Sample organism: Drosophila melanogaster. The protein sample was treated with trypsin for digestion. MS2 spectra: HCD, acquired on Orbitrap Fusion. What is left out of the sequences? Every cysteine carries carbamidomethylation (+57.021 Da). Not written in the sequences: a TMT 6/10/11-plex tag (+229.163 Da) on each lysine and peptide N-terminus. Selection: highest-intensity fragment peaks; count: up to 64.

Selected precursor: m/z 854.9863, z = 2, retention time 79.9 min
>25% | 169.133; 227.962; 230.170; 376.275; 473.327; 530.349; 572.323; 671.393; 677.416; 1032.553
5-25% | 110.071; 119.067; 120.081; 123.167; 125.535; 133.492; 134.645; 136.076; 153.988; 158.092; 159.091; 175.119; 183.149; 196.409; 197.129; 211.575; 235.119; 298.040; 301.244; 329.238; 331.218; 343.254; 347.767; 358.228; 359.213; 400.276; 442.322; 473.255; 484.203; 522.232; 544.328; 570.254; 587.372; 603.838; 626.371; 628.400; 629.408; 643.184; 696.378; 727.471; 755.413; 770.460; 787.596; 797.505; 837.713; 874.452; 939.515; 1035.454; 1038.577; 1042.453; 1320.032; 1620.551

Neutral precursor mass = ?
Subtract 1.00728 from the m/z and multiply the result by 2: 1707.958 Da.

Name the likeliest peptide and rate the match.
ENVVVFDFPGK
Confidence: 0.98

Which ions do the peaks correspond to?
376.275,y1
530.349,y3
677.416,y4
939.515,y6
1038.577,y7
359.213,b1
473.255,b2
572.323,b3
671.393,b4
770.460,b5
1032.553,b7
331.218,a1
544.328,a3
120.081,imm(F)
230.170,whole tag